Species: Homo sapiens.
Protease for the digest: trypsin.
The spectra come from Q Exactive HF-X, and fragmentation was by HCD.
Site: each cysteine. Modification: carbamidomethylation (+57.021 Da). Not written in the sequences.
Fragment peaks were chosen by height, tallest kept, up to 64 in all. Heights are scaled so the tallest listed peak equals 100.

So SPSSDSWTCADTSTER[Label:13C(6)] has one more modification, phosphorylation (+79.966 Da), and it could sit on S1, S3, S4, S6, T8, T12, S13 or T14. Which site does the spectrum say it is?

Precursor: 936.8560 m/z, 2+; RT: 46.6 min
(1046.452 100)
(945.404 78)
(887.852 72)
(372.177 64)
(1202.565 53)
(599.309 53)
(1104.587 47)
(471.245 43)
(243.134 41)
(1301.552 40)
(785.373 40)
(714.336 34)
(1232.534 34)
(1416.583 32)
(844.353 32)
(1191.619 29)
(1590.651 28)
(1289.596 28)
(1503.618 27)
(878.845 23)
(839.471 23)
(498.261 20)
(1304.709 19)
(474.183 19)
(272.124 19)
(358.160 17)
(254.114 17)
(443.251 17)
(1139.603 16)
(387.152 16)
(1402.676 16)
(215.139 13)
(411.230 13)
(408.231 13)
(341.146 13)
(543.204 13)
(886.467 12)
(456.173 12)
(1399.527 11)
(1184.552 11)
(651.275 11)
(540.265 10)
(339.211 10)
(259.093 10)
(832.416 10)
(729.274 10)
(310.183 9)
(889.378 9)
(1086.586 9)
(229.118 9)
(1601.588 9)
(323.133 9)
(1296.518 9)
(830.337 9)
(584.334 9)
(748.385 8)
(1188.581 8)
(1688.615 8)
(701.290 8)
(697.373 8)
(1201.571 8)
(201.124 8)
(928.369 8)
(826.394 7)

Site: S6. Peptide: SPSSDS[Phospho]WTCADTSTER[Label:13C(6)]. A modification at S6 accounts for b5 at 474.183 and y11 at 1399.527, whereas one at S4 does not. Supporting ion data: y9 at 1046.452 and y10 at 1232.534. Fit: S6, not T8. Agreement with b3 at 272.124, b5 at 474.183 and y11 at 1399.527 is found for S6 but not for S3.

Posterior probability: 0.99
Identified fragments: 254.114 -> b3-H2O; 272.124 -> b3; 310.183 -> y2; 341.146 -> b4-H2O; 387.152 -> int(PSSD); 411.230 -> y3; 456.173 -> b5-H2O; 474.183 -> b5; 498.261 -> y4; 543.204 -> b6-H3PO4; 599.309 -> y5; 651.275 -> y11-H3PO4 2+; 714.336 -> y6; 785.373 -> y7; 830.337 -> b8-H3PO4; 844.353 -> y15-H3PO4 2+; 928.369 -> y8-NH3; 945.404 -> y8; 1046.452 -> y9; 1232.534 -> y10; 1301.552 -> y11-H3PO4; 1399.527 -> y11; 1416.583 -> y12-H3PO4; 1503.618 -> y13-H3PO4; 1590.651 -> y14-H3PO4; 1601.588 -> y13; 1688.615 -> y14